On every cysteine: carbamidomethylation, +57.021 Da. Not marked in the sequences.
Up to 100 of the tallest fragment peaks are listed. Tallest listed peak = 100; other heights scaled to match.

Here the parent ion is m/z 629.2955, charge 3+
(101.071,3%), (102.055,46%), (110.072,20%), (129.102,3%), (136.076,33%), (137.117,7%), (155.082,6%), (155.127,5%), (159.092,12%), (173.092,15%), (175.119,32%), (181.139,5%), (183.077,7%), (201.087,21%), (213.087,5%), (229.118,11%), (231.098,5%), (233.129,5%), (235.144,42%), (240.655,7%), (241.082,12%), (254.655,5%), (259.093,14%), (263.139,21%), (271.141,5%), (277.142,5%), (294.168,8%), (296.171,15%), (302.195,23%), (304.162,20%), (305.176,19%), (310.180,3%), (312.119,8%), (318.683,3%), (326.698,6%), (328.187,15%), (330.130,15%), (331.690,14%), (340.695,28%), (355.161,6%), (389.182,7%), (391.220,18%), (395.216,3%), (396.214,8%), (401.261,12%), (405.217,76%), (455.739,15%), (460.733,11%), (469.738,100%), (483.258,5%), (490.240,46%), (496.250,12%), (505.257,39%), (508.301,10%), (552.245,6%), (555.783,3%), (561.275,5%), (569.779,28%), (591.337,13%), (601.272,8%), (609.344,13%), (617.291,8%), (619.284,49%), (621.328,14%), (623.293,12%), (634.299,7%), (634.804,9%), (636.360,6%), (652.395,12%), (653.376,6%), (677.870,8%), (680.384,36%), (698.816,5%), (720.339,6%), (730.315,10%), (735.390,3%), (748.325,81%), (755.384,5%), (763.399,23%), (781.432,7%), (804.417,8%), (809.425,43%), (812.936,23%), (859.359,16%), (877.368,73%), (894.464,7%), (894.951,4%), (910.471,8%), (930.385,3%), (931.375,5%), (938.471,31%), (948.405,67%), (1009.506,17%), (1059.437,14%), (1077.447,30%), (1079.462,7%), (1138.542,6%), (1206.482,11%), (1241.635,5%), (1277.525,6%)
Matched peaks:
175.119,y1
304.162,y2
490.240,y3
619.284,y4
748.325,y5
877.368,y6
948.405,y7
1077.447,y8
1206.482,y9
1277.525,y10
294.168,b2
395.216,b3
508.301,b4
254.655,b4++
609.344,b5
305.176,b5++
680.384,b6
340.695,b6++
809.425,b7
405.217,b7++
938.471,b8
469.738,b8++
1009.506,b9
505.257,b9++
1138.542,b10
569.779,b10++
634.299,b11++
698.816,b12++
601.272,y4-H2O
730.315,y5-H2O
859.359,y6-H2O
931.375,y7-NH3
1059.437,y8-H2O
277.142,b2-NH3
591.337,b5-H2O
296.171,b5-H2O++
331.690,b6-H2O++
396.214,b7-H2O++
460.733,b8-H2O++
496.250,b9-H2O++
781.432,a7
910.471,a8
623.293,parent-H2O+++
155.082,internal TA-H2O
173.092,internal TA
183.077,internal AE-H2O
201.087,internal AE
231.098,internal EE-CO
241.082,internal EE-H2O
259.093,internal EE
312.119,internal AEE-H2O
330.130,internal AEE
102.055,imm(E)
110.072,imm(H)
159.092,imm(W)
634.804,b11++ isotope
Candidate: HRTLTAEEAEEEWER
ID confidence: high
Other contenders: none
Modified residues: none | Mass error: +2.4 ppm | Backbone bonds with an ion: 13 of 14 | Organism: Homo sapiens | Measured neutral mass: 1884.865 Da | Stretches of unproven order: H1-R2

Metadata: In terms of species, the sample is from Homo sapiens. Conditions of this sample: extract: whole proteome; method: triplex SILAC (light/medium/heavy), basic reversed-phase fractionation, Q Exactive; silac mix: light DMSO, medium lenalidomide 1 uM, heavy lenalidomide 10 uM; fraction: 05. The peptides come from proteins digested with trypsin. The technique used to fragment the peptides was HCD.